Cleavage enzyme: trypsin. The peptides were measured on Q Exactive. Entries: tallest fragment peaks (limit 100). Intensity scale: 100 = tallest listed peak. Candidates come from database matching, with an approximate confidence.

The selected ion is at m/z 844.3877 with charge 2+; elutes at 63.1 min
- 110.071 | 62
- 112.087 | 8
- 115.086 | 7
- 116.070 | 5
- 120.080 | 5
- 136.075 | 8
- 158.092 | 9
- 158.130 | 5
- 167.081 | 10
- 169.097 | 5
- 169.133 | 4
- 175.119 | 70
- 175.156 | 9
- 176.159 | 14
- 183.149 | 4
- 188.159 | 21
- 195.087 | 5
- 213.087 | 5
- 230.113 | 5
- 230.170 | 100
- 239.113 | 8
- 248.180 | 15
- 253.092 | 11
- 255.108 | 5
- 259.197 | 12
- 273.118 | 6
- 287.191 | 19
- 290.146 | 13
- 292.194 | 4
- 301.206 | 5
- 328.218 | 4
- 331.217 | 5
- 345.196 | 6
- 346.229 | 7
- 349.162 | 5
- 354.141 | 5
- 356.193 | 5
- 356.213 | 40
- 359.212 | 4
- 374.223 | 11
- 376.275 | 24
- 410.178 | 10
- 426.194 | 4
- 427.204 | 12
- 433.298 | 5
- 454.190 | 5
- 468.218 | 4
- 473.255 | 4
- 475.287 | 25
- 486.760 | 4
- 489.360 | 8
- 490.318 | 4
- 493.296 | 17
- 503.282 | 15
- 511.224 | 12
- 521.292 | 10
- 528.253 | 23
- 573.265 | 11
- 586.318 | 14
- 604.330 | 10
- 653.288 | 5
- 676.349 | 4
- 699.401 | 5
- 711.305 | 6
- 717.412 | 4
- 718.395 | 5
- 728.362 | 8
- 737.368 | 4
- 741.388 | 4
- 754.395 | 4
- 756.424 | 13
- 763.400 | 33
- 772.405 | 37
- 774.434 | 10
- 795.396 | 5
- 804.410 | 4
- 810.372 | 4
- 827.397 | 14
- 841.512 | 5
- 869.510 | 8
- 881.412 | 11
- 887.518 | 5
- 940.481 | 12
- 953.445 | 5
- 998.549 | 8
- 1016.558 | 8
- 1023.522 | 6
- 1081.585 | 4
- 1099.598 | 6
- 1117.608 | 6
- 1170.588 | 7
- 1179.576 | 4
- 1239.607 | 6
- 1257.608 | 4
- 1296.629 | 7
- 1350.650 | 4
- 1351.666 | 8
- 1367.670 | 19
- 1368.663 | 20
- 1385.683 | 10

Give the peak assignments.
175.119 = y(1), 290.146 = y(2), 427.204 = y(3), 528.253 = y(4), 827.397 = y(7), 940.481 = y(8), 287.191 = b(1), 454.190 = b(2), 158.092 = y(1)-NH3, 273.118 = y(2)-NH3, 410.178 = y(3)-NH3, 511.224 = y(4)-NH3, 810.372 = y(7)-NH3, 1023.522 = y(9)-CH4SO, 1170.588 = y(10)-CH4SO, 356.213 = b(2)-H3PO4, 503.282 = b(3)-H3PO4, 763.400 = b(5)-H3PO4, 259.197 = a(1), 426.194 = a(2), 573.265 = a(3), 795.396 = precursor-H3PO4²⁺, 354.141 = int(THD), 110.071 = immonium H, 112.087 = immonium R-NH3, 120.080 = immonium F, 230.170 = intact tag

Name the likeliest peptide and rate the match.
1. (tmt)-GS(ph)FM(ox)LGLETHDR - firm

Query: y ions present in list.
y1, y2, y3, y4, y7 and y8.